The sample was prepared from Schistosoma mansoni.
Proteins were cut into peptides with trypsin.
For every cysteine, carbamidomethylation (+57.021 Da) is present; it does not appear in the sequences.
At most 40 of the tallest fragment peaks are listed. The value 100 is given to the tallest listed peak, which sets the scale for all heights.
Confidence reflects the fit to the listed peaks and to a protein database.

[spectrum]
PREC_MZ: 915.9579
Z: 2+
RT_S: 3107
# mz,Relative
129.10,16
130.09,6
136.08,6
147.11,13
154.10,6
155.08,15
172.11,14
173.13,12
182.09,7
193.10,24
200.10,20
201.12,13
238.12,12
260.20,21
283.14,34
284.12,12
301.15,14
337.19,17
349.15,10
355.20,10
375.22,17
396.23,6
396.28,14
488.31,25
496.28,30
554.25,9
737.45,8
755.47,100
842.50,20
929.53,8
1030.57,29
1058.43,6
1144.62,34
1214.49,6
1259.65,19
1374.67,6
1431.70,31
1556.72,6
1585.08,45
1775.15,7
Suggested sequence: QATVGDN(deam)NTSSPGILDLK, 95%
Mods: deamidation on N7 | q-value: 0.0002 | Organism: Schistosoma mansoni
Peak labels:
y1-H2O: 129.10
y1-NH3: 130.09
y1: 147.11
internal PG: 155.08
a2: 172.11
internal TV-CO: 173.13
b2-H2O: 182.09
b2: 200.10
internal TV: 201.12
y2: 260.20
b3-H2O: 283.14
b3-NH3: 284.12
b3: 301.15
internal SPGI: 355.20
y3: 375.22
y4: 488.31
internal PGILD: 496.28
b6-H2O: 554.25
y7-H2O: 737.45
y7: 755.47
y8: 842.50
y9: 929.53
y10: 1030.57
y11: 1144.62
y12: 1259.65
y13: 1374.67
y14: 1431.70